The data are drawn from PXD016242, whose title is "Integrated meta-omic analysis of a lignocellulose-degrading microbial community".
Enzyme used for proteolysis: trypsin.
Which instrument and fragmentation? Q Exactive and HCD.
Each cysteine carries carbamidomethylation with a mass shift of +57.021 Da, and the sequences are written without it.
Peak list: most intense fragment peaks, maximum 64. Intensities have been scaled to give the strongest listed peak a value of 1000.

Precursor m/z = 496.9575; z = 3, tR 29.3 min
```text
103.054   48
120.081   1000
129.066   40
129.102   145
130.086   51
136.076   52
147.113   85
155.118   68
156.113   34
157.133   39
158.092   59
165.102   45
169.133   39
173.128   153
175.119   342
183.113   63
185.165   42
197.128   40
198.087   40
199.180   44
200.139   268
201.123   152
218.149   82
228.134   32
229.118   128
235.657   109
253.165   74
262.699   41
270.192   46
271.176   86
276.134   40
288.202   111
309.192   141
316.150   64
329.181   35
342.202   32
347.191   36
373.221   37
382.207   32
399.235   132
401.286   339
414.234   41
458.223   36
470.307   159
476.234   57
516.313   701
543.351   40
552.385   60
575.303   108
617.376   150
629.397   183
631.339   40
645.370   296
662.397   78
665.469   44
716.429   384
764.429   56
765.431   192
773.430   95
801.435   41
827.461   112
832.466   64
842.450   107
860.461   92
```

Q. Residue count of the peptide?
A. The peptide is 12 residues long.

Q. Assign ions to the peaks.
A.
120.08: immonium F
516.31: y4
716.43: y6
175.12: y1
401.29: y3
645.37: b5
629.40: y5
173.13: internal-SI-CO
201.12: internal-SI
617.38: a5
399.24: b3
229.12: internal-EV
827.46: y7-NH3
288.20: y2
842.45: b7-H2O
773.43: b6
860.46: b7
271.18: y2-NH3
253.17: b2-NH3
316.15: internal-SID
832.47: a7
183.11: internal-SI-H2O
158.09: y1-NH3
270.19: b2
414.23: y7-NH3^2
276.13: internal-FQ
329.18: internal-QSI
382.21: b3-NH3
342.20: internal-IDL

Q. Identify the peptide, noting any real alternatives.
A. IREVFQSIDLIR
Probability: 99%
Close rivals: n/a
Looks chimeric with: KTLSLEEIVEEAK [z=3] - y1 147.11, y2 218.15, y3 347.19, y4 476.23, b5 543.35, y5 575.30, b7 801.44